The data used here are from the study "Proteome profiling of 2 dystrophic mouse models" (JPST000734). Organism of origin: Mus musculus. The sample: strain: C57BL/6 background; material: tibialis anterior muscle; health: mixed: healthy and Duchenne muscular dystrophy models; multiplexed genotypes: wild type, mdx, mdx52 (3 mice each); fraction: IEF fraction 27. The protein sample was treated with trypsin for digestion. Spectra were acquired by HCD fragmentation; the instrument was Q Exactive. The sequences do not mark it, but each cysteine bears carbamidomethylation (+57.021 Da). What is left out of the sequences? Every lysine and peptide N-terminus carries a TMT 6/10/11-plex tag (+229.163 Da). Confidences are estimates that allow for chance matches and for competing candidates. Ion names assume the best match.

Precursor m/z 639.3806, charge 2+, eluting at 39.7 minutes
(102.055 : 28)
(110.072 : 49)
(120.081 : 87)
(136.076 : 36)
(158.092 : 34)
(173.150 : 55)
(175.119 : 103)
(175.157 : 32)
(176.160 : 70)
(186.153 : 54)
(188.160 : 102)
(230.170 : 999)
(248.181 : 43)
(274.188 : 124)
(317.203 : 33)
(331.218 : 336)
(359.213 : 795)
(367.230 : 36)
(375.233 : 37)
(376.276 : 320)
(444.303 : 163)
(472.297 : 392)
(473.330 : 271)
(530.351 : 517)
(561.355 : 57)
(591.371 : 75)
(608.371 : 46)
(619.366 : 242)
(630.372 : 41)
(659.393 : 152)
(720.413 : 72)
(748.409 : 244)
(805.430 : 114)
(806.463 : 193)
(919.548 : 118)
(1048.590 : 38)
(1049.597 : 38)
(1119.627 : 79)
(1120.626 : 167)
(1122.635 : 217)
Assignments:
376.276	y1+ +K
473.330	y2+ +P
530.351	y3+ +G
659.393	y4+ +E
806.463	y5+ +F
919.548	y6+ +I
359.213	b1+ +E
472.297	b2+ +I
619.366	b3+ +F
748.409	b4+ +E
805.430	b5+ +G
331.218	a1+
444.303	a2+
591.371	a3+
720.413	a4+
630.372	parent-H2O++
102.055	immonium E
120.081	immonium F
230.170	cleaved tag
Peptide call: EIFEGPK 99%
Theoretical neutral mass: 1276.7433 Da | Bonds covered: 6 of 6 | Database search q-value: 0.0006 | From protein: Myomesin-1 (Myom1, Q62234)